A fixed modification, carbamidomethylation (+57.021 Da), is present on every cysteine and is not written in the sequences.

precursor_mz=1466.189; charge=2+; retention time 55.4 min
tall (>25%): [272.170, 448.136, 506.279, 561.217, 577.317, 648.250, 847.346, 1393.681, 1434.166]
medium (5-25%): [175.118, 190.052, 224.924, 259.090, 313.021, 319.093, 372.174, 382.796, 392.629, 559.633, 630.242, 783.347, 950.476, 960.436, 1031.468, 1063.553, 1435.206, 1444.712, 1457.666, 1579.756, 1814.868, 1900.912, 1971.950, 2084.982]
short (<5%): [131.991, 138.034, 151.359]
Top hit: [+42.0106]-M[+15.9949]EELSQALASSFSVSQDLNSTAAPHPR (99%)
Chemical formula: C123H195N35O46S; Theoretical neutral mass: 2930.3716 Da; Explained intensity: 79%; From protein: Snurportin-1 (SNUPN, O95149); Position in protein: 1-27; Species: Homo sapiens; Neutral mass: 2930.363 Da; Order not shown by the fragments: Q6-A7, S10-F12, S13-V14, S15-D17, N19-A22, P24-H25
Fragment ions: y1 175.118; y2 272.170; y4 506.279; y5 577.317; y9 950.476; y10 1063.553; y13 1393.681; y15 1579.756; y18 1900.912; y19 1971.950; b1 190.052; b2 319.093; b3 448.136; b4 561.217; b5 648.250; b7 847.346; b8 960.436; b9 1031.468; b5-H2O 630.242; b7-CH4SO 783.347; precursor-NH3^2+ 1457.666; internal-EE 259.090; internal-EEL 372.174

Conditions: Derived from Homo sapiens. Peptides were generated by digestion with trypsin. The data were collected using HCD fragmentation.